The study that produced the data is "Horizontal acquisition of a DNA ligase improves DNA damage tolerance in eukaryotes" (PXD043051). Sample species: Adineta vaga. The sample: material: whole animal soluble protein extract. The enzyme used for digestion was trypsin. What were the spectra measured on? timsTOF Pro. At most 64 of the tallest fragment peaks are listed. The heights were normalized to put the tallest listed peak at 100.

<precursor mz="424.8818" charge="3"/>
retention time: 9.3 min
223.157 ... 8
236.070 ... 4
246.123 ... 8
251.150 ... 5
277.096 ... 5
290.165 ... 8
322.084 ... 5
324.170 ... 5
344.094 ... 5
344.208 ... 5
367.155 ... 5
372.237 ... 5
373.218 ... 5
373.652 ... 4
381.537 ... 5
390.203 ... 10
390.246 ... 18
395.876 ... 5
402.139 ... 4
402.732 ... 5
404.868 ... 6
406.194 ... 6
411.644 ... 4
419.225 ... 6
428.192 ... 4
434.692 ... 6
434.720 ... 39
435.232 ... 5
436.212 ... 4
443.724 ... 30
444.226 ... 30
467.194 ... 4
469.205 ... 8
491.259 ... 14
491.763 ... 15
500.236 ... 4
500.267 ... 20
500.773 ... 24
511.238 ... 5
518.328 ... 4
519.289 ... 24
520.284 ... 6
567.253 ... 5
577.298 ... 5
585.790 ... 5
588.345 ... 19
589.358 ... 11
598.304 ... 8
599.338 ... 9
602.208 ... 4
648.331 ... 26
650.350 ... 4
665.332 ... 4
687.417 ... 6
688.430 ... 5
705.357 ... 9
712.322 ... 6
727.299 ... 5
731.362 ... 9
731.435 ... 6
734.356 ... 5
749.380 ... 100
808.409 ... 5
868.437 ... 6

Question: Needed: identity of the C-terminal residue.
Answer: R, that is, arginine.

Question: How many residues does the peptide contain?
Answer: Residues: 10.

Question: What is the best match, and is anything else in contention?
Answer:
1) SWLHTEESKR (confidence 99%)

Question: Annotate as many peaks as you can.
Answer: y3 390.25, y4 519.29, y5 648.33, y6 749.38, y7++ 443.72, y8++ 500.27, y9+++ 395.88, y3-H2O 372.24, y3-NH3 373.22, y6-H2O 731.36, y7-H2O 868.44, y7-H2O++ 434.72, y8-H2O++ 491.26, a2 246.12, int LH-CO 223.16, int LH 251.15, y7++ isotope 444.23, y8-H2O++ isotope 491.76, y8++ isotope 500.77